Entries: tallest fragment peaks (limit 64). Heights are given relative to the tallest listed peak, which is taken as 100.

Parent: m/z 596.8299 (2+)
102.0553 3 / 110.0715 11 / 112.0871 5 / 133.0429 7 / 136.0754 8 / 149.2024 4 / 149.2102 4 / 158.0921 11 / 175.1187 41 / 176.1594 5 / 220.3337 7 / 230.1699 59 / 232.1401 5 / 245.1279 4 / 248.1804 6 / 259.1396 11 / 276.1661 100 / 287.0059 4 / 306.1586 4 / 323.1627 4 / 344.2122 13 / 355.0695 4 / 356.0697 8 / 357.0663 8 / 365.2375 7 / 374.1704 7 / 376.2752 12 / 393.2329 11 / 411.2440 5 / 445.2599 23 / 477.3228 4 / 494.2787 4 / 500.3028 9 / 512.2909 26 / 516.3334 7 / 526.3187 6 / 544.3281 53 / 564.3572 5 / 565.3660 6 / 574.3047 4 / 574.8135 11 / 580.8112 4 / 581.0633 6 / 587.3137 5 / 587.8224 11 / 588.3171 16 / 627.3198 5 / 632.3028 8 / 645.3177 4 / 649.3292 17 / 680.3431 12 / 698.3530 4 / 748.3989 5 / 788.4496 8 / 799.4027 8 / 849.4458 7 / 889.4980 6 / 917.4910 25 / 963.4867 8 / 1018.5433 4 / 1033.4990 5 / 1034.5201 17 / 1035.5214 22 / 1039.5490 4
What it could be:
- [TMT6plex]-NTVPFETR, probability 0.99
Mods: a TMT 6/10/11-plex tag on the N-terminus; Elemental formula: C50[13C]4H86N13[15N]O16; Monoisotopic mass: 1191.6451 Da; Precursor mass error: +0.1 ppm; Matched intensity: 61%; Backbone bonds with an ion: 6 of 7; From protein: Serine hydroxymethyltransferase (glyA, A0ABX6NE86); Location: 341-348; Taxon: Oceanidesulfovibrio marinus; Precursor neutral mass: 1191.645 Da
Assignments: 102.0553 [imm. E], 112.0871 [imm. R-17], 158.0921 [y1-17], 175.1187 [y1], 230.1699 [cleaved tag], 245.1279 [internal PF], 259.1396 [y2-17], 276.1661 [y2], 344.2122 [b1], 374.1704 [internal PFE], 445.2599 [b2], 516.3334 [a3], 526.3187 [b3-18], 544.3281 [b3], 587.8224 [prec-18^2], 588.3171 [prec-17^2], 632.3028 [y5-17], 649.3292 [y5], 748.3989 [y6], 788.4496 [b5], 849.4458 [y7], 889.4980 [a6], 917.4910 [b6], 1018.5433 [b7]

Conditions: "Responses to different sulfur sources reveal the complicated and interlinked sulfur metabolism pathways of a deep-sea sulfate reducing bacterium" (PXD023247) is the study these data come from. The sample was sourced from Oceanidesulfovibrio marinus. The digest was prepared with trypsin. The instrument in this experiment was Q Exactive Plus; ions were fragmented by HCD.